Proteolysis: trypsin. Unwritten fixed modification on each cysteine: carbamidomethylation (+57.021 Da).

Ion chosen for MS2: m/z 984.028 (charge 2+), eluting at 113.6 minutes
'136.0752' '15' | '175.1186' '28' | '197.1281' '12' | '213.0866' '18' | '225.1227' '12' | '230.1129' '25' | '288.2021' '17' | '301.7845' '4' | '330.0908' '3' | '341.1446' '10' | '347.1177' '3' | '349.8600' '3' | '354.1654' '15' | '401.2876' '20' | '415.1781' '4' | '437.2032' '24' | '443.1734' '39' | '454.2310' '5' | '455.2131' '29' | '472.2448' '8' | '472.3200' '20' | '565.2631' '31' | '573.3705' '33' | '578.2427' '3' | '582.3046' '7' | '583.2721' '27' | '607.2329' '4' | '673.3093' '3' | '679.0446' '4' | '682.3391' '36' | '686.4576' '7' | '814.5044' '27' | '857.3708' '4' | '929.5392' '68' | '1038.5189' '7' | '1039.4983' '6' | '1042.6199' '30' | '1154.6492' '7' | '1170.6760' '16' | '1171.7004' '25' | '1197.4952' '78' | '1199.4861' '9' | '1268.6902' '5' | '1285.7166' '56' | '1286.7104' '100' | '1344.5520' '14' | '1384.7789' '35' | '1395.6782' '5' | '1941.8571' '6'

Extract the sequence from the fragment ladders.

Charge 2+ and m/z 984.028 put the neutral mass of the precursor at 1966.041 Da.

y series, C-terminal residue first, counted from water plus a proton (19.018):
y1 175.1186: +156.1008 = R
y2 288.2021: +113.0835 = L/I
y3 401.2876: +113.0855 = L/I
y4 472.3200: +71.0324 = A
y5 573.3705: +101.0505 = T
y6 686.4576: +113.0871 = L/I
y7 814.5044: +128.0468 = Q
y8 929.5392: +115.0348 = D
y9 1042.6199: +113.0807 = L/I
y10 1170.6760: +128.0561 = Q
y11 1285.7166: +115.0406 = D
y12 1384.7789: +99.0623 = V
Taking the last y ion from MH+ leaves 582.27 = a gap, left open

The b series is read from the N-terminus and starts from a proton (1.007):
b ion 225.1227: +224.1154 = a gap, left open
b ion 354.1654: +129.0427 = E
b ion 455.2131: +101.0477 = T
b ion 583.2721: +128.0590 = Q
b ion 682.3391: +99.0670 = V
b ion 1038.5189: +356.1798 = a gap, left open

These steps get as far as [224.1154 Da]ETQVDQLDQLTALLR, leaving the gaps open. L = Leu or Ile.

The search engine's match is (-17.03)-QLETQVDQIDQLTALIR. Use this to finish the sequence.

224.1154 Da is (-17.03)-QL, whose residues add up to 224.116.
The whole peptide comes to 1966.037 Da, against 1966.041 measured.

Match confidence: almost certain
Assigned peaks: 929.5392 -> y8, 1285.7166 -> y11, 682.3391 -> b6, 1384.7789 -> y12, 573.3705 -> y5, 565.2631 -> b5-H2O, 1042.6199 -> y9, 455.2131 -> b4, 175.1186 -> y1, 814.5044 -> y7, 583.2721 -> b5, 230.1129 -> int. TQ, 437.2032 -> b4-H2O, 472.3200 -> y4, 401.2876 -> y3, 288.2021 -> y2, 1170.6760 -> y10, 354.1654 -> b3, 197.1281 -> a2, 225.1227 -> b2, 1038.5189 -> b9, 686.4576 -> y6, 1268.6902 -> y11-NH3